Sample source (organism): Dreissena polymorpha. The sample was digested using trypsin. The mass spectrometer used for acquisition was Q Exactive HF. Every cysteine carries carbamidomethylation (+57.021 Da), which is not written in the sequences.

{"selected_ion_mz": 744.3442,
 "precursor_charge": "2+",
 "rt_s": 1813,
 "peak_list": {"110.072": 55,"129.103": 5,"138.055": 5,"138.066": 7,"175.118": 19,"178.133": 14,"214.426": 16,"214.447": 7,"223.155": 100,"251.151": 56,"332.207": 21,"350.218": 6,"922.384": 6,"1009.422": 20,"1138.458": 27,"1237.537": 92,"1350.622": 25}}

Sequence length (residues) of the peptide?
12 residues long.

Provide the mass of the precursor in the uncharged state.
The calculation (m/z − 1.00728) × 2 returns 1486.674 Da.

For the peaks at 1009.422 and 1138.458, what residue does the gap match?
A residue mass of 129.043, that of glutamate (E), matches the observed gap of 129.036.

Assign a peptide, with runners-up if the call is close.
HIVESCEESLER
Match confidence: 0.99

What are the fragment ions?
175.118 → y1
922.384 → y7
1009.422 → y8
1138.458 → y9
1237.537 → y10
1350.622 → y11
251.151 → b2
350.218 → b3
332.207 → b3-H2O
223.155 → a2
110.072 → imm. H

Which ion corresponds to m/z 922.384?
The identity of the m/z 922.384 peak is y7: the last 7 residues (CEESLER), charge 1+.

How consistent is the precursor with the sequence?
We calculate m/z 744.3434, so the error is +1.1 ppm.

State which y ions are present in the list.
y1, y7, y8, y9, y10 and y11.